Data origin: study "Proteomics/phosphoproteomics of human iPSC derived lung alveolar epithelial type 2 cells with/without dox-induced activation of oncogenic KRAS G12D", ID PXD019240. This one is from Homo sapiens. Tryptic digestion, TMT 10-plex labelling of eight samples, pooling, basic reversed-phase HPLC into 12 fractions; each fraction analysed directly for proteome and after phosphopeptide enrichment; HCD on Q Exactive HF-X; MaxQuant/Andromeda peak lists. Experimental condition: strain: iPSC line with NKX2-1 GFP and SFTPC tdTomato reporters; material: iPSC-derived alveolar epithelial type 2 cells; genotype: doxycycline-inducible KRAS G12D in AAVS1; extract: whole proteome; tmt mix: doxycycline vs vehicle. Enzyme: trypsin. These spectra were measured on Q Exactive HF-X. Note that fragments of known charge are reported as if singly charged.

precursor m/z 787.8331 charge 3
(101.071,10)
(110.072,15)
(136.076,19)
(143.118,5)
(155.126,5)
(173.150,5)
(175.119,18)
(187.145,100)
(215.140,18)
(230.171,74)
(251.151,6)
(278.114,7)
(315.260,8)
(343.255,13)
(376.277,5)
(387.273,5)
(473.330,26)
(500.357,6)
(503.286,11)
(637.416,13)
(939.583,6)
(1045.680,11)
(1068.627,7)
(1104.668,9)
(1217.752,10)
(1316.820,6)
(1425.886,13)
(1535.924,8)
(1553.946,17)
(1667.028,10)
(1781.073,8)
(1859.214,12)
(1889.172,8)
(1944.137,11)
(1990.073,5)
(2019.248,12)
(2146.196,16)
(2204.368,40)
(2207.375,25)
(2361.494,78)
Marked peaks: y1 = 376.277; y2 = 473.330; y5 = 1045.680; y10 = 1859.214; y11 = 2019.248; b1 = 343.255; b2 = 503.286; b5 = 1104.668; b6 = 1217.752; b7 = 1316.820; b10 = 1889.172; a1 = 315.260; precursor = 2361.494; Imm-Q = 101.071; whole tag = 230.171
Possible sequences:
  [TMT6plex]-LC[Carbamidomethyl]PFK[TMT6plex]LVSQK[TMT6plex]PK[TMT6plex] (99%)
Monoisotopic mass: 2360.4789 Da
Intensity explained: 43%
Bond coverage: 7 of 11
Protein match: Glucosidase 2 subunit beta (PRKCSH, P14314)
Location: 427-438
Observed mass: 2360.477 Da
Order not shown by the fragments: P3-K5, S8-K10